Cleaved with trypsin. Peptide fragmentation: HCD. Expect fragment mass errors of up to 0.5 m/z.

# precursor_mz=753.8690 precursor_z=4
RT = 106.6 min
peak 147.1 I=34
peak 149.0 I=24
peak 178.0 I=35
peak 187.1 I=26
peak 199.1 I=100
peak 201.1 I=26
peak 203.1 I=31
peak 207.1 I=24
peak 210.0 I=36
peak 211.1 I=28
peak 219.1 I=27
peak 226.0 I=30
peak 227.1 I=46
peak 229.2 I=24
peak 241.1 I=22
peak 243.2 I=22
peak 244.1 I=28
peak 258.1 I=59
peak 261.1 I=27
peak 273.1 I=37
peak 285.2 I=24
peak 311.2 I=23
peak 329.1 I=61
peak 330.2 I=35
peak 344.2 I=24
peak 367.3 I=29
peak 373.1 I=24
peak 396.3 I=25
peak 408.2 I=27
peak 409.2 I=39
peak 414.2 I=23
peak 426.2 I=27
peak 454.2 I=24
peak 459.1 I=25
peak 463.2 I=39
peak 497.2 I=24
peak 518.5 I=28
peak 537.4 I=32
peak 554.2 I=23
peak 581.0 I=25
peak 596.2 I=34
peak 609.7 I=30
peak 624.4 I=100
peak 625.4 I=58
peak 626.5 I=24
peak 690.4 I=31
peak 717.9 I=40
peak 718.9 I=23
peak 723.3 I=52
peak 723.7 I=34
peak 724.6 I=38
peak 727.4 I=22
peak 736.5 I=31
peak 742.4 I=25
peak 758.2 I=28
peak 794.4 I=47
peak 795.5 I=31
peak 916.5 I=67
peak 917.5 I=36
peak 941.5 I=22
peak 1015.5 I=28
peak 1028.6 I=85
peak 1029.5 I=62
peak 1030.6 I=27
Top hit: LLGGLM(ox)EADVNEEGVQEALSFAVSEFNK
Estimated probability: 0.90
Mods: oxidation on M6
Molecular formula: C131H206N32O47S
Monoisotopic mass: 3011.4434 Da
Bonds covered: 13 of 27
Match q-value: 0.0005
Order taken from the database: G3-L5, M6-D9, N11-L19
Fragment assignments: 147.1 -> y1; 199.1 -> a2; 227.1 -> b2; 243.2 -> y2-18; 244.1 -> y2-17; 261.1 -> y2; 408.2 -> y3; 454.2 -> b5; 537.4 -> y4; 624.4 -> y5; 723.3 -> y6; 794.4 -> y7; 795.5 -> y7 M+1; 916.5 -> b9; 917.5 -> b9 M+1; 941.5 -> y8; 1015.5 -> b10; 1028.6 -> y9; 1029.5 -> y9 M+1